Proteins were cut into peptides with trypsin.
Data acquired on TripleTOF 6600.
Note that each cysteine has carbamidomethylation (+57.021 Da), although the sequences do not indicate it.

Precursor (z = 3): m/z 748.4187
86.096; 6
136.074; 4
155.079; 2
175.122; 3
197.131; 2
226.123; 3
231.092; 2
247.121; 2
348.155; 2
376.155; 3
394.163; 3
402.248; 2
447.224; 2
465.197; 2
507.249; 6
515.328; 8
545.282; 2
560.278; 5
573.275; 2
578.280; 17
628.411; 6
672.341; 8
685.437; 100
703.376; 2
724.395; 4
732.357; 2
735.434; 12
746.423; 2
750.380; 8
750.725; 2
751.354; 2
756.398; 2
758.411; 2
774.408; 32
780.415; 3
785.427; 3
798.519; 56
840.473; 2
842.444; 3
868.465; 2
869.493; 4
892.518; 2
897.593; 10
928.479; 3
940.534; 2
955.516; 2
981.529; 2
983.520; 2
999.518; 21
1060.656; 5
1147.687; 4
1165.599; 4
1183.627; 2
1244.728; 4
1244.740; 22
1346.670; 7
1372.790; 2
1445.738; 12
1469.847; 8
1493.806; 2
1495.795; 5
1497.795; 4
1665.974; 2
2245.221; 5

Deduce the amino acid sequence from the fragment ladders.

Neutral precursor mass: 2242.234 Da, from m/z 748.4187 at charge 3+.

y series (read from the C-terminus; start 19.018, water plus a proton):
y1 175.122: +156.104 = R
y3 402.248: +227.126 = perhaps A + R, or L/I + N, or Q + V (order unknown)
y4 515.328: +113.080 = L/I
y5 628.411: +113.083 = L/I
y6 685.437: +57.026 = G
y7 798.519: +113.082 = L/I
y8 897.593: +99.074 = V
y9 1060.656: +163.063 = Y
y10 1147.687: +87.031 = S
y11 1244.740: +97.053 = P
y(n) 1372.790: +128.050 = perhaps Q, or A + G (order unknown)
y(n) 1469.847: +97.057 = P
y(n) 1665.974: +196.127 = perhaps P + V (order unknown)
What remains between the final y ion and the whole peptide (MH+)? 577.27 = a gap (residues unknown)

b fragments, read from the N-terminus, starting with one proton (1.007):
b(n) 394.163: +393.156 = a gap (residues unknown)
b(n) 507.249: +113.086 = L/I
b(n) 578.280: +71.031 = A
b(n) 774.408: +196.128 = perhaps P + V (order unknown)
b(n) 928.479: +154.071 = perhaps G + P (order unknown)
b(n) 999.518: +71.039 = A
b(n) 1346.670: +347.152 = a gap (residues unknown)
b(n) 1445.738: +99.068 = V

The complement of y 1372.790 lies 57.02 from b 928.479: G

Together the steps give [gap 393.156]LA[gap 196.128]PGAPSYVLGLL[gap 227.126]R, with each open stretch written as its mass. Any L could be I.

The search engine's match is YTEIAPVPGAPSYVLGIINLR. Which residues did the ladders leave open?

393.156 Da is YTE, whose residues add up to 393.154.
196.128 Da is PV, whose residues add up to 196.121.
227.126 Da is NL, whose residues add up to 227.127.
Total: 2242.236 Da calculated, 2242.234 Da from the precursor.

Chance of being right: 0.99
Ions assigned: immonium L/I = 86.096, immonium Y = 136.074, y(1) = 175.122, internal-PV = 197.131, internal-PSY = 348.155, b(3)-H2O = 376.155, b(3) = 394.163, y(3) = 402.248, internal-PSYV = 447.224, b(4) = 507.249, y(4) = 515.328, b(5)-H2O = 560.278, b(5) = 578.280, y(5) = 628.411, y(6) = 685.437, y(14)++ = 735.434, b(7)-H2O = 756.398, b(7) = 774.408, y(7) = 798.519, y(8) = 897.593, b(9) = 928.479, b(10) = 999.518, y(9) = 1060.656, y(10) = 1147.687, b(12)-H2O = 1165.599, y(11) = 1244.740, b(13) = 1346.670, y(13) = 1372.790, b(14) = 1445.738, y(14) = 1469.847, y(16) = 1665.974